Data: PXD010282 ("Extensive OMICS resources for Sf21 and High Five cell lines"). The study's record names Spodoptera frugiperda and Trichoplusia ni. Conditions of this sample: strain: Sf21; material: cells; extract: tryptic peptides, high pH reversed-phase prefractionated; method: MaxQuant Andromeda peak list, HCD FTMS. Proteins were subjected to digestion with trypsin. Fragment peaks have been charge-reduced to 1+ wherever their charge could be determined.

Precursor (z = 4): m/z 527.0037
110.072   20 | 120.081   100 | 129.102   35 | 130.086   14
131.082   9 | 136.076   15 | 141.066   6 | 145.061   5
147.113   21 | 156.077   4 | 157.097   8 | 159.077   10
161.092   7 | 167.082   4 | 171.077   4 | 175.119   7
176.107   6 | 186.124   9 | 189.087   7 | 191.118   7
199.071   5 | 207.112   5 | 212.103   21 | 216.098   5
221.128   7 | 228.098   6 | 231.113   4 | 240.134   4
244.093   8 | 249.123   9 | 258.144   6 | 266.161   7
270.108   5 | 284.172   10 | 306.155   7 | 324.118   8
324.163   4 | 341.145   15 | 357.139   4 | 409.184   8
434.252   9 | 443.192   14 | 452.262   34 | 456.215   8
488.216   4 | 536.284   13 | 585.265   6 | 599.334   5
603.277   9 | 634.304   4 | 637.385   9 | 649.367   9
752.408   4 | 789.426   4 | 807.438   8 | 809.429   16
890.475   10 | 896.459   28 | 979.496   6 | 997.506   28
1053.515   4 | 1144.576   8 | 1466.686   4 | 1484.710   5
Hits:
- VGTESFPNEFTSGDGKPAHK (0.99)
Modified residues: none
Mass error: -0.2 ppm
Explained intensity: 73%
Bond coverage: 11 of 19
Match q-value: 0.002
Explained peaks:
- imm. F, 120.081
- a2, 129.102
- y4, 452.262
- y9, 896.459
- y10, 997.506
- PN internal, 212.103
- y1, 147.113
- imm. H, 110.072
- y8, 809.429
- PNE internal, 341.145
- y1-NH3, 130.086
- GT internal, 159.077
- y2, 284.172
- GK internal, 186.124
- b6-H2O, 603.277
- GT-CO internal, 131.082
- FT internal, 249.123
- y4-H2O, 434.252
- NE internal, 244.093
- y11, 1144.576
- b2, 157.097
- PAH internal, 306.155
- TS internal, 189.087
- y2-H2O, 266.161
- FT-CO internal, 221.128
- TS-CO internal, 161.092
- y10-H2O, 979.496
- b3, 258.144
- GT-H2O internal, 141.066
- y14, 1484.710
- NE-CO internal, 216.098
- SG internal, 145.061
- TS-H2O internal, 171.077
- y7, 752.408
- b3-H2O, 240.134
- FT-H2O internal, 231.113
- FPNE internal, 488.216